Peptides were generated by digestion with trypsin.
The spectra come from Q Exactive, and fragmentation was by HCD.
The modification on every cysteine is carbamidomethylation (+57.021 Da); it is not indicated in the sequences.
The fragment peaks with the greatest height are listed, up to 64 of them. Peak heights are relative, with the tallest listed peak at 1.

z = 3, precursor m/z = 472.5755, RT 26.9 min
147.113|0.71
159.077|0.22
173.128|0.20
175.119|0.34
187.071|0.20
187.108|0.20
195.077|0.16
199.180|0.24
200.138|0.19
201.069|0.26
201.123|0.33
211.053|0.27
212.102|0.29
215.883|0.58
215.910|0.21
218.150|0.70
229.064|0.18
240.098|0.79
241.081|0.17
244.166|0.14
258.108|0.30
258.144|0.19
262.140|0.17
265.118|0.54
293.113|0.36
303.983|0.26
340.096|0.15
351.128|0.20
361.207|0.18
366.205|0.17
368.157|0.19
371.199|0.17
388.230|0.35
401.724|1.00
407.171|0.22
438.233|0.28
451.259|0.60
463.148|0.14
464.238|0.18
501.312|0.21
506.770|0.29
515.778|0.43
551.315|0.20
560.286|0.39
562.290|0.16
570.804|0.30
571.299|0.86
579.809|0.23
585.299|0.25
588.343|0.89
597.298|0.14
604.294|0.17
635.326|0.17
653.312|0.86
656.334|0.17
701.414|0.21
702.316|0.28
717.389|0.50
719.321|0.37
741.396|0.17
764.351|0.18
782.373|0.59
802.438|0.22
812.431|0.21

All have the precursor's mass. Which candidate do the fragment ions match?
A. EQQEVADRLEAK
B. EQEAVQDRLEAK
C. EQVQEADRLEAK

A, peptide EQQEVADRLEAK.

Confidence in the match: very high, 99%
Explained peaks:
147.113,y1 +K
218.150,y2 +A
366.205,y6++
802.438,y7 +A
401.724,y7++
451.259,y8++ +V
515.778,y9++ +E
579.809,y10++ +Q
258.108,b2 +EQ
200.138,y2-H2O
201.123,y2-NH3
506.770,y9-H2O++
570.804,y10-H2O++
571.299,y10-NH3++
635.326,y11-NH3++
240.098,b2-H2O
241.081,b2-NH3
368.157,b3-H2O